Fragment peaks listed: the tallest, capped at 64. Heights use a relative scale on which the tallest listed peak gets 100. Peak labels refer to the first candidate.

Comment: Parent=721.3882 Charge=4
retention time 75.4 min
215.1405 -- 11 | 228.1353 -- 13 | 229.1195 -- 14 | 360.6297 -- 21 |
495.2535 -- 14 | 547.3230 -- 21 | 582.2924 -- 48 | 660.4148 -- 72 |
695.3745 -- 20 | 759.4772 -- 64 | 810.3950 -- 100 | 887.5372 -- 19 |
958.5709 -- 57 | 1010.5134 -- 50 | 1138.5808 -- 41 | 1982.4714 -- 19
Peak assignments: 495.25 y4, 582.29 y5, 695.37 y6, 810.40 y7, 1010.51 y9, 1138.58 y10, 547.32 b5, 660.41 b6, 759.48 b7, 887.54 b8, 958.57 b9, 215.14 internal-IT, 228.14 internal-VQ, 229.12 internal-ID
Interpretation: KGITFIVQALEENSTLQSIDLSSNFK (probable)
Modified residues: none
Calculated mass: 2881.5073 Da
Error: +5.7 ppm
Explained intensity: 93%
Bond coverage: 11 of 25
Source protein: Leucine-rich repeat-containing protein (DDB_G0293920, Q54B43)
Residues: 492-517
Observed mass: 2881.524 Da
Order taken from the database: K1-F5, L10-L16, S18-I19, S23-K26

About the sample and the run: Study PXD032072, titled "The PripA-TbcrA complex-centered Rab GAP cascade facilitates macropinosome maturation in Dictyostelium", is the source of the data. Sample organism: Dictyostelium discoideum. Peptides were generated by digestion with trypsin. The peptide ions were fragmented by HCD; the mass spectrometer was Q Exactive.